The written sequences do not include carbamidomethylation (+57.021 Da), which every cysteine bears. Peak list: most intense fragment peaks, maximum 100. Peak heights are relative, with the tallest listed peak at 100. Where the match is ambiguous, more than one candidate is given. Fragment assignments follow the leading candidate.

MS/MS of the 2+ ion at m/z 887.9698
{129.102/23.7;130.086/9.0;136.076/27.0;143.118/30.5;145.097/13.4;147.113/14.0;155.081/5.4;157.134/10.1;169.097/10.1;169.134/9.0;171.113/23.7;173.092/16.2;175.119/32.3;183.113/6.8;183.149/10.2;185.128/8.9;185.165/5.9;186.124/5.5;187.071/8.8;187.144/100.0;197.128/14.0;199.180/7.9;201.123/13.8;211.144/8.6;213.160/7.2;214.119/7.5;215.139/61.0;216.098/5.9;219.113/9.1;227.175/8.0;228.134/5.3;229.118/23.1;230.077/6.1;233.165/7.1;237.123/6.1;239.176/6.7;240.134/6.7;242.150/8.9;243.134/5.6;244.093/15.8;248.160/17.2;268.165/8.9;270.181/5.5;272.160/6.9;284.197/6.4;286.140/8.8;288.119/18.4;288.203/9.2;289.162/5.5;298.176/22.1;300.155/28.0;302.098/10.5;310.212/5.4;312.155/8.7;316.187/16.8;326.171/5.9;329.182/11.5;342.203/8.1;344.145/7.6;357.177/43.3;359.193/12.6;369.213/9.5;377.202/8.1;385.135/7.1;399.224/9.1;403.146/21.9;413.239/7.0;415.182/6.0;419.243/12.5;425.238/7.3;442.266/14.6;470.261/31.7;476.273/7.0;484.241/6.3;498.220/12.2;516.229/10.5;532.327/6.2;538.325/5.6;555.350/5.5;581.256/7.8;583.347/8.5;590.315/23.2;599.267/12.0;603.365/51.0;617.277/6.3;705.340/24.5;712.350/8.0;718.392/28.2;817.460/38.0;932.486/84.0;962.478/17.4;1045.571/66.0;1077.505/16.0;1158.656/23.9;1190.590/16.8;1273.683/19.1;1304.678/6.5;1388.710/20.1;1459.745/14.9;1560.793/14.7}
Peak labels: 175.119 y1; 288.203 y2; 419.243 y3; 532.327 y4; 603.365 y5; 718.392 y6; 817.460 y7; 932.486 y8; 1045.571 y9; 1158.656 y10; 1273.683 y11; 1388.710 y12; 1459.745 y13; 1560.793 y14; 215.139 b2; 316.187 b3; 617.277 b6; 197.128 b2-18; 298.176 b3-18; 369.213 b4-18; 484.241 b5-18; 599.267 b6-18; 712.350 b7-18; 187.144 a2; 145.097 int. TA-28; 155.081 int. TA-18; 157.134 int. AL-28; 173.092 int. TA; 185.128 int. AL; 187.071 int. AD; 199.180 int. LI-28; 201.123 int. DL-28; 227.175 int. LI; 229.118 int. DL; 286.140 int. VDA; 288.119 int. TAD; 300.155 int. DAL; 302.098 int. ADD; 342.203 int. DLI; 344.145 int. DDL; 399.224 int. VDAL; 403.146 int. TADD; 415.182 int. ADDL
Candidate: TLTADDLIDVDALMIR
How sure: near certain, 99%
Next best: nothing close
Elemental formula: C76H131N19O27S
Bond coverage: 14 of 15
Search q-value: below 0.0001
From protein: Erythronate-4-phosphate dehydrogenase (pdxB, B6EIW3)
Protein positions: 29-44

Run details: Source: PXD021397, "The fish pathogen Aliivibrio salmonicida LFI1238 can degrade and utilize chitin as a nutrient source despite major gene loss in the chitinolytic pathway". The sample analysed here came from Aliivibrio salmonicida LFI1238. Sample details: strain: LFI1238; medium: minimal medium with 1% beta-chitin as sole carbon source; time: mid-exponential phase. The peptides come from proteins digested with trypsin. For these measurements the instrument was Q Exactive and fragmentation was done by HCD.